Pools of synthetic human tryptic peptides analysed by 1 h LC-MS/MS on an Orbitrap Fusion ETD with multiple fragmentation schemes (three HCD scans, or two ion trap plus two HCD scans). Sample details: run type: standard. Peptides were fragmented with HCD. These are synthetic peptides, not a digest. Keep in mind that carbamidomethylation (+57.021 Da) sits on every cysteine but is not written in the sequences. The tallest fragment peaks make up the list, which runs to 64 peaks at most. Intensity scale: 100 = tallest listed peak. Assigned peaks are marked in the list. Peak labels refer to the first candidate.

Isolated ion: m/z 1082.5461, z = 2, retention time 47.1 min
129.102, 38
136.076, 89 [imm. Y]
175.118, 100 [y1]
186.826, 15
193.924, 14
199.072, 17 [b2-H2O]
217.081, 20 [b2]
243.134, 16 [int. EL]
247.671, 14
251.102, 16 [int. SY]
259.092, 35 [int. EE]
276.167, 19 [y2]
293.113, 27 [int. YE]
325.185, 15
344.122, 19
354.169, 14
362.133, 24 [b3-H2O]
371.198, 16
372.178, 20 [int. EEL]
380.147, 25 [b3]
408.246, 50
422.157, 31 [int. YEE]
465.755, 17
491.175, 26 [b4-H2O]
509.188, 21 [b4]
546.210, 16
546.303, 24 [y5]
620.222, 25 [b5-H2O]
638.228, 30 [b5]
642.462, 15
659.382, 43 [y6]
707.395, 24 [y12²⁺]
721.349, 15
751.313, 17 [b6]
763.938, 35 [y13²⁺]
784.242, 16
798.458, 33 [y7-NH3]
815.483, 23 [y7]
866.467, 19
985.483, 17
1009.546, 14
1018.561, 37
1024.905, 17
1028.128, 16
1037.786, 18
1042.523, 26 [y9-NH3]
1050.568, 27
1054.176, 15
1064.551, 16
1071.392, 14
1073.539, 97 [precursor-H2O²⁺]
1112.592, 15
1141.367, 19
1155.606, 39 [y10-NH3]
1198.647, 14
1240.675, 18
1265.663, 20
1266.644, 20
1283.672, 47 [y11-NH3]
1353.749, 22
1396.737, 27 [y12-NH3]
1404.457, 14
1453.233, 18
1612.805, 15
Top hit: ESYEELLQLEDRLGNVTR
Probability correct: 99%
Also possible: nothing close
Modified residues: none
Elemental formula: C92H150N26O34
Calculated mass: 2163.0808 Da
Error: -1.4 ppm
Explained intensity: 60%
Neutral mass: 2163.078 Da